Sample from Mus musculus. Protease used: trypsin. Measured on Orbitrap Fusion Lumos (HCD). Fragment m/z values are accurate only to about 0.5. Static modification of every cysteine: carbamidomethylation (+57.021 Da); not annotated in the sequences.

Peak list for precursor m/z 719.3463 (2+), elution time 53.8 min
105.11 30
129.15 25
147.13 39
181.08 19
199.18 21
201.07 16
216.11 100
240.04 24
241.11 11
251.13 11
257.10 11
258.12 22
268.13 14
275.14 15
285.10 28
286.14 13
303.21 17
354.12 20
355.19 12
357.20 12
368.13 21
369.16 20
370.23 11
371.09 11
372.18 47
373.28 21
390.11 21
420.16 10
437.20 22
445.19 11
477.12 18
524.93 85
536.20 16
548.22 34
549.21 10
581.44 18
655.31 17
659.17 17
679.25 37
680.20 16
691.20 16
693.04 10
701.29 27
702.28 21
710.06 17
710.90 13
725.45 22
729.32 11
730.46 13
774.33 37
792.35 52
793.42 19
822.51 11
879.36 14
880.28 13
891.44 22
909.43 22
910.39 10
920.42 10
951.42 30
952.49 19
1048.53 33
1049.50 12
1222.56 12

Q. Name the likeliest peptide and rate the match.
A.
  SQSSPPYSTIDQK (99%)

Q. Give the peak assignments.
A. 129.15 is y1-H2O | 147.13 is y1 | 216.11 is b2 | 257.10 is y2-H2O | 258.12 is y2-NH3 | 275.14 is y2 or a3 | 285.10 is b3-H2O | 303.21 is b3 | 372.18 is b4-H2O | 390.11 is b4 or y3 | 524.93 is y9++ | 729.32 is b7-H2O | 951.42 is y8 | 952.49 is y8 isotope | 1048.53 is y9 | 1049.50 is y9 isotope | 1222.56 is y11

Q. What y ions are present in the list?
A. y1, y8, y9 and y11.

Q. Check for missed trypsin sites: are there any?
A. Zero.

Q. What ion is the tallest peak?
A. m/z 216.11 is due to b2, that is, the first 2 residues (SQ), charge 1+.